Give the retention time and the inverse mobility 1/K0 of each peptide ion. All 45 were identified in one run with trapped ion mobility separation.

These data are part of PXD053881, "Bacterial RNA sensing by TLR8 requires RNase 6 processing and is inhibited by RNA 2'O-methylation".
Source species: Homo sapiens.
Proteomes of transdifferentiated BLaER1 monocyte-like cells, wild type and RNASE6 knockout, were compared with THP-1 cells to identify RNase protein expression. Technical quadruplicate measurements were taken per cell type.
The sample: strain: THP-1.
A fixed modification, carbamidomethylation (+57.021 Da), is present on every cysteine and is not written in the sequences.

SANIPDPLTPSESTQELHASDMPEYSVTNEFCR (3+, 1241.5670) RT 76.8 min; 1/K0 = 1.156
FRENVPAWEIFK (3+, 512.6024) RT 67.6 min; 1/K0 = 0.763
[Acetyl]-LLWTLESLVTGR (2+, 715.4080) RT 95.4 min; 1/K0 = 1.010
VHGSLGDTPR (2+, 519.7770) RT 7.4 min; 1/K0 = 0.859
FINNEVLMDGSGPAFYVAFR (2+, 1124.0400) RT 92.4 min; 1/K0 = 1.352
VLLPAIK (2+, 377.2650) RT 46.7 min; 1/K0 = 0.745
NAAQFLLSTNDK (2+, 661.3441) RT 50.0 min; 1/K0 = 0.950
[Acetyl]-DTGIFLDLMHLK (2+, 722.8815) RT 89.3 min; 1/K0 = 1.035
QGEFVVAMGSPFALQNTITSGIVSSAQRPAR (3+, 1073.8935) RT 86.8 min; 1/K0 = 1.206
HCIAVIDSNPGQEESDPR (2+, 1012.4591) RT 29.7 min; 1/K0 = 1.120
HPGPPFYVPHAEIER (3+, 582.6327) RT 44.9 min; 1/K0 = 0.878
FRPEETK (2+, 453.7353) RT 4.8 min; 1/K0 = 0.788
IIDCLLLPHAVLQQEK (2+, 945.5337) RT 72.2 min; 1/K0 = 1.168
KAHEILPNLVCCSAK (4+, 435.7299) RT 35.8 min; 1/K0 = 0.791
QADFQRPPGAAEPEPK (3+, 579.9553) RT 21.9 min; 1/K0 = 0.881
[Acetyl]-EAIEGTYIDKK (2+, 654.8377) RT 30.9 min; 1/K0 = 0.949
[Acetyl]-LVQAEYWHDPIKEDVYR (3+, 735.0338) RT 68.8 min; 1/K0 = 0.944
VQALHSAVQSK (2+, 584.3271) RT 7.5 min; 1/K0 = 0.927
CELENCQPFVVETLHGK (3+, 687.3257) RT 57.7 min; 1/K0 = 0.950
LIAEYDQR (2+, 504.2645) RT 20.1 min; 1/K0 = 0.855
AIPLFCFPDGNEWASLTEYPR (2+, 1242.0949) RT 91.8 min; 1/K0 = 1.282
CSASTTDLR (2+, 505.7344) RT 8.3 min; 1/K0 = 0.815
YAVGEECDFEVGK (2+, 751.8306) RT 45.5 min; 1/K0 = 0.994
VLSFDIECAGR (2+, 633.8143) RT 61.3 min; 1/K0 = 0.932
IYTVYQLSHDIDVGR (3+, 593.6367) RT 68.5 min; 1/K0 = 0.843
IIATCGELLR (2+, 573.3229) RT 44.7 min; 1/K0 = 0.896
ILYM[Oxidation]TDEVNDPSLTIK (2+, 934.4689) RT 63.2 min; 1/K0 = 1.121
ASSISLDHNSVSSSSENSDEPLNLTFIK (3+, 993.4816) RT 73.0 min; 1/K0 = 0.999
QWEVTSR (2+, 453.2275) RT 17.8 min; 1/K0 = 0.826
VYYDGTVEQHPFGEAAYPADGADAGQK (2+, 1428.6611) RT 54.1 min; 1/K0 = 1.450
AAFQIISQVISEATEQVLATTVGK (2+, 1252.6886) RT 95.4 min; 1/K0 = 1.333
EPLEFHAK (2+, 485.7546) RT 16.2 min; 1/K0 = 0.829
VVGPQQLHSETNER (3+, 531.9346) RT 15.4 min; 1/K0 = 0.804
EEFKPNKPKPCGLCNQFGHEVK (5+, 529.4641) RT 27.5 min; 1/K0 = 0.853
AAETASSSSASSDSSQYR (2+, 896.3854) RT 8.5 min; 1/K0 = 1.071
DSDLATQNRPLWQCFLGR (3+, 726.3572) RT 79.3 min; 1/K0 = 0.883
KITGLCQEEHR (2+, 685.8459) RT 7.6 min; 1/K0 = 0.963
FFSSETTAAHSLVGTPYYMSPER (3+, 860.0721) RT 68.2 min; 1/K0 = 0.962
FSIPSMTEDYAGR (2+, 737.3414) RT 66.5 min; 1/K0 = 0.981
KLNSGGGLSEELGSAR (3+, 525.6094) RT 27.6 min; 1/K0 = 0.805
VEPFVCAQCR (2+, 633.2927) RT 30.4 min; 1/K0 = 0.912
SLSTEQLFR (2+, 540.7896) RT 48.3 min; 1/K0 = 0.866
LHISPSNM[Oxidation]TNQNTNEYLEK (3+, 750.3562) RT 33.7 min; 1/K0 = 0.942
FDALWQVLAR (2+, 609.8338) RT 84.0 min; 1/K0 = 0.886
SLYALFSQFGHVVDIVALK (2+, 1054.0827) RT 94.4 min; 1/K0 = 1.354